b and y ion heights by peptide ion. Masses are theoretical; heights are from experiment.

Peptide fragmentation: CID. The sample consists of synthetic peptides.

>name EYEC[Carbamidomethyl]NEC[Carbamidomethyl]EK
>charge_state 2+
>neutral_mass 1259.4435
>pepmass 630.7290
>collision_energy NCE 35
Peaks
276.155 : 35 = y2
283.118 : 1 = y4++
293.113 : 7 = b2
340.139 : 2 = y5++
420.155 : 38 = y6++
422.156 : 9 = b3
436.186 : 100 = y3
484.676 : 72 = y7++
565.229 : 64 = y4
566.208 : 42 = y8++
582.186 : 24 = b4
679.272 : 96 = y5
696.229 : 12 = b5
825.272 : 11 = b6
839.302 : 94 = y6
968.345 : 66 = y7
985.303 : 8 = b7
1114.345 : 17 = b8
1131.408 : 6 = y8

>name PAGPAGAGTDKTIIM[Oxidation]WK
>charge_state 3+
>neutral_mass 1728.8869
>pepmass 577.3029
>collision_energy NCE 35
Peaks
167.100 : 1 = y2++
169.097 : 2 = b2
226.119 : 3 = b3
240.617 : 1 = y3++
297.159 : 1 = y4++
323.171 : 1 = b4
333.192 : 2 = y2
394.208 : 2 = b5
404.225 : 1 = y6++
451.230 : 2 = b6
462.233 : 1 = b11++
468.273 : 4 = y7++
480.228 : 2 = y3
512.757 : 2 = b12++
522.267 : 2 = b7
525.786 : 1 = y8++
579.289 : 1 = b8
593.312 : 5 = y4
604.821 : 1 = y10++
625.841 : 1 = b14++
640.339 : 2 = y11++
668.850 : 6 = y12++
680.336 : 1 = b9
699.358 : 1 = b15++
704.369 : 3 = y13++
706.396 : 3 = y5
752.895 : 20 = y14++
781.406 : 100 = y15++
792.398 : 1 = b16++
795.363 : 4 = b10
807.443 : 9 = y6
816.924 : 46 = y16++
923.458 : 2 = b11
935.538 : 1 = y7
1024.506 : 1 = b12
1050.565 : 1 = y8
1137.590 : 1 = b13
1151.613 : 1 = y9
1208.634 : 1 = y10
1250.674 : 1 = b14
1279.672 : 1 = y11
1336.693 : 1 = y12
1407.730 : 1 = y13

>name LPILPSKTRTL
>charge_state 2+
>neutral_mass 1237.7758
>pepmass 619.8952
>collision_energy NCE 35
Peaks
211.144 : 10 = b2
233.150 : 1 = y2
309.700 : 1 = y5++
324.228 : 28 = b3
353.216 : 1 = y6++
375.250 : 1 = b7++
389.251 : 2 = y3
401.743 : 9 = y7++
437.312 : 17 = b4
458.285 : 9 = y8++
490.298 : 4 = y4
503.824 : 8 = b9++
514.827 : 5 = y9++
534.365 : 1 = b5
554.348 : 28 = b10++
563.353 : 47 = y10++
621.397 : 1 = b6
705.425 : 4 = y6
749.492 : 1 = b7
802.478 : 100 = y7
850.540 : 1 = b8
915.562 : 15 = y8
1006.641 : 3 = b9
1028.646 : 7 = y9
1107.688 : 1 = b10
1125.699 : 1 = y10

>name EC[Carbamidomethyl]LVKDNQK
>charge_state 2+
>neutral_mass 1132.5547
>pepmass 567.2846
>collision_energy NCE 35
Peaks
275.171 : 20 = y2
290.081 : 17 = b2
366.206 : 9 = y6++
389.214 : 34 = y3
403.165 : 15 = b3
430.203 : 14 = b7++
494.232 : 40 = b8++
502.763 : 100 = y8++
504.241 : 71 = y4
630.328 : 9 = b5
632.336 : 59 = y5
731.405 : 24 = y6
745.355 : 37 = b6
844.489 : 26 = y7
859.398 : 31 = b7
987.456 : 26 = b8
1004.519 : 14 = y8

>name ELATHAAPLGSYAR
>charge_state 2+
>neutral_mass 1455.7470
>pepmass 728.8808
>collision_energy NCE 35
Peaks
243.134 : 1 = b2
246.156 : 1 = y2
314.171 : 2 = b3
382.208 : 1 = y7++
396.206 : 1 = b8++
409.219 : 3 = y3
415.219 : 1 = b4
453.246 : 1 = y9++
481.259 : 1 = b10++
496.251 : 2 = y4
521.775 : 20 = y10++
552.278 : 13 = b5
553.273 : 9 = y5
572.299 : 26 = y11++
606.306 : 5 = b12++
607.817 : 22 = y12++
623.315 : 28 = b6
641.825 : 1 = b13++
664.359 : 8 = y13++
666.357 : 6 = y6
694.352 : 39 = b7
763.410 : 100 = y7
791.405 : 1 = b8
834.447 : 80 = y8
904.489 : 2 = b9
905.484 : 71 = y9
961.510 : 1 = b10
1042.543 : 22 = y10
1048.542 : 1 = b11
1143.591 : 4 = y11
1211.605 : 1 = b12
1214.628 : 3 = y12
1282.643 : 3 = b13
1327.712 : 1 = y13

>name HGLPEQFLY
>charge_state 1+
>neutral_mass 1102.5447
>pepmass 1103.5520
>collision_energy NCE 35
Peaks
308.172 : 1 = b3
405.224 : 1 = b4
442.234 : 1 = y3
534.267 : 7 = b5
570.292 : 6 = y4
662.326 : 14 = b6
699.335 : 1 = y5
796.388 : 71 = y6
809.394 : 45 = b7
909.472 : 26 = y7
922.478 : 100 = b8
966.493 : 6 = y8

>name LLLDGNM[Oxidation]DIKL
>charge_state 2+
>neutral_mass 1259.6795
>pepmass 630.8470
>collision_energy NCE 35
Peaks
227.175 : 34 = b2
260.197 : 47 = y2
340.259 : 12 = b3
373.281 : 17 = y3
375.197 : 1 = y6++
403.707 : 1 = y7++
455.286 : 20 = b4
461.221 : 1 = y8++
488.308 : 8 = y4
512.308 : 1 = b5
517.763 : 77 = y9++
565.300 : 8 = b10++
574.305 : 10 = y10++
635.343 : 1 = y5
749.386 : 4 = y6
773.386 : 6 = b7
806.408 : 43 = y7
888.413 : 29 = b8
921.435 : 68 = y8
1001.497 : 94 = b9
1034.519 : 100 = y9
1129.592 : 4 = b10
1147.603 : 2 = y10

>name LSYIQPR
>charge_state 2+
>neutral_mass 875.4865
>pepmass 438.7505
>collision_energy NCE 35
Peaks
175.119 : 1 = y1
201.123 : 31 = b2
257.161 : 1 = y4++
272.172 : 27 = y2
338.692 : 40 = y5++
364.187 : 11 = b3
382.208 : 3 = y6++
400.230 : 42 = y3
477.271 : 13 = b4
513.314 : 44 = y4
605.329 : 13 = b5
676.378 : 100 = y5
702.382 : 1 = b6
763.410 : 20 = y6

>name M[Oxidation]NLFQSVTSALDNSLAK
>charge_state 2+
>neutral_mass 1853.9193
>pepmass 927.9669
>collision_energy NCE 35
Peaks
262.086 : 2 = b2
331.234 : 2 = y3
375.170 : 25 = b3
416.232 : 1 = y8++
418.266 : 5 = y4
510.272 : 1 = y10++
522.238 : 11 = b4
532.309 : 10 = y5
603.322 : 1 = y12++
647.336 : 27 = y6
650.297 : 12 = b5
667.352 : 2 = y13++
737.329 : 6 = b6
740.886 : 3 = y14++
760.420 : 28 = y7
797.428 : 3 = y15++
831.457 : 29 = y8
836.397 : 13 = b7
854.449 : 4 = y16++
918.489 : 37 = y9
937.445 : 2 = b8
1019.537 : 100 = y10
1024.477 : 5 = b9
1095.514 : 7 = b10
1118.605 : 25 = y11
1205.637 : 64 = y12
1208.598 : 9 = b11
1323.625 : 6 = b12
1333.696 : 33 = y13
1437.668 : 3 = b13
1480.764 : 36 = y14
1524.700 : 2 = b14
1593.848 : 6 = y15
1637.784 : 2 = b15
1707.891 : 1 = y16
1708.821 : 4 = b16

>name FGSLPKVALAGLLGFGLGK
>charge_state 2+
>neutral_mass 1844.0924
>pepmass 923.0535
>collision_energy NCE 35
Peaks
292.129 : 6 = b3
317.218 : 3 = y3
374.240 : 16 = y4
405.213 : 3 = b4
431.263 : 1 = y9++
457.279 : 1 = b9++
502.266 : 2 = b5
521.308 : 14 = y5
523.324 : 1 = y11++
558.842 : 1 = y12++
578.330 : 46 = y6
608.377 : 1 = y13++
630.361 : 8 = b6
634.392 : 2 = b13++
662.903 : 4 = b14++
672.424 : 4 = y14++
691.414 : 28 = y7
720.951 : 92 = y15++
729.429 : 30 = b7
736.437 : 4 = b15++
764.948 : 5 = b16++
777.492 : 12 = y16++
800.466 : 20 = b8
804.498 : 12 = y8
821.009 : 13 = y17++
821.490 : 13 = b17++
849.519 : 10 = y18++
850.001 : 10 = b18++
861.519 : 69 = y9
913.551 : 39 = b9
932.556 : 43 = y10
984.588 : 25 = b10
1041.609 : 8 = b11
1045.641 : 43 = y11
1116.678 : 100 = y12
1154.693 : 17 = b12
1215.746 : 49 = y13
1267.777 : 27 = b13
1324.799 : 10 = b14
1343.841 : 11 = y14
1440.894 : 76 = y15
1471.867 : 13 = b15
1528.889 : 6 = b16
1553.978 : 1 = y16
1641.010 : 1 = y17
1641.973 : 9 = b17
1698.031 : 1 = y18
1698.994 : 2 = b18

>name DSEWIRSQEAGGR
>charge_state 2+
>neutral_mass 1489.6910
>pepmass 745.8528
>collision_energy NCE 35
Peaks
232.140 : 1 = y2
289.162 : 6 = y3
309.154 : 1 = y6++
332.109 : 7 = b3
360.199 : 98 = y4
394.190 : 1 = b6++
430.720 : 7 = y8++
437.706 : 1 = b7++
487.262 : 10 = y9++
489.242 : 12 = y5
518.188 : 17 = b4
566.257 : 2 = b9++
601.775 : 2 = b10++
617.300 : 16 = y6
630.286 : 1 = b11++
631.272 : 7 = b5
644.823 : 18 = y11++
658.797 : 3 = b12++
704.332 : 94 = y7
787.373 : 27 = b6
860.433 : 3 = y8
874.405 : 6 = b7
973.517 : 3 = y9
1002.464 : 18 = b8
1131.506 : 100 = b9
1159.597 : 1 = y10
1202.544 : 21 = b10
1259.565 : 10 = b11
1288.639 : 3 = y11
1316.587 : 19 = b12